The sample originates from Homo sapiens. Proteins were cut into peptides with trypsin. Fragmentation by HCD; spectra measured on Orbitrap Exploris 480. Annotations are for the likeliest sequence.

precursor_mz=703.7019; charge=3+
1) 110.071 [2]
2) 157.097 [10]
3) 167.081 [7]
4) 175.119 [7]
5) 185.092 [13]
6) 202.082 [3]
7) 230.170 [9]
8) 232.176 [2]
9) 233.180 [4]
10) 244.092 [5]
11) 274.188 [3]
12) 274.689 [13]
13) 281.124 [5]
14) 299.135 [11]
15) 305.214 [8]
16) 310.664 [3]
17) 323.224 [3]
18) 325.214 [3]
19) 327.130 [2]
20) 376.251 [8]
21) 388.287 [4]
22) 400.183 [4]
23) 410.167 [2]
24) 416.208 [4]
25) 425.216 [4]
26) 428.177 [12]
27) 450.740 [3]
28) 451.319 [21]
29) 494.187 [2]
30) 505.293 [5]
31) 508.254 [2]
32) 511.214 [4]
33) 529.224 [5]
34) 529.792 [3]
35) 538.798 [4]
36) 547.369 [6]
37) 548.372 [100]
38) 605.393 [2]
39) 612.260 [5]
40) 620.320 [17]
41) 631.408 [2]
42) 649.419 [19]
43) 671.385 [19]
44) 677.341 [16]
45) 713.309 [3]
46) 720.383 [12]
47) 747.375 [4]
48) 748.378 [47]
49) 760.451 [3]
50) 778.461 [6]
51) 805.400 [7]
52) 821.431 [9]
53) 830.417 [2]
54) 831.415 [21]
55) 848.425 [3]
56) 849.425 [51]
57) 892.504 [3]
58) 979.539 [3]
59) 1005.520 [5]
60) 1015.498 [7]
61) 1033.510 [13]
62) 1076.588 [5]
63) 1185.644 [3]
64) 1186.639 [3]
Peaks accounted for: 157.097 (internal-PS-CO); 167.081 (internal-PS-H2O); 185.092 (internal-PS); 202.082 (internal-SN); 244.092 (internal-NE); 274.689 (y_2++); 281.124 (internal-PSN-H2O); 299.135 (internal-PSN); 305.214 (intact tag); 325.214 (y_3++); 376.251 (b_1+); 428.177 (internal-PSNE); 451.319 (y_1+); 505.293 (b_2+); 529.224 (internal-PSNET); 529.792 (y_7-H2O++); 538.798 (y_7++); 548.372 (y_2+); 612.260 (internal-PSPSNE); 620.320 (b_3+); 631.408 (y_3-H2O+); 649.419 (y_3+); 677.341 (b_4+); 720.383 (a_5+); 748.378 (b_5+); 760.451 (y_4-H2O+); 778.461 (y_4+); 821.431 (a_6+); 831.415 (b_6-H2O+); 849.425 (b_6+); 892.504 (y_5+); 979.539 (y_6+); 1005.520 (a_8+); 1015.498 (b_8-H2O+); 1033.510 (b_8+); 1076.588 (y_7+)
Sequence: (tmtpro)-AEDGATPSPSNETPK(tmtpro)
Confidence: 99%
Modified residues: a TMTpro tag on the N-terminus and a TMTpro tag on K15
Precursor mass error: -2.1 ppm
Explained intensity: 80%
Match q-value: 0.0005
From protein: Myristoylated alanine-rich C-kinase substrate (MARCKS, P29966)
Organism: Homo sapiens
Precursor neutral mass: 2108.084 Da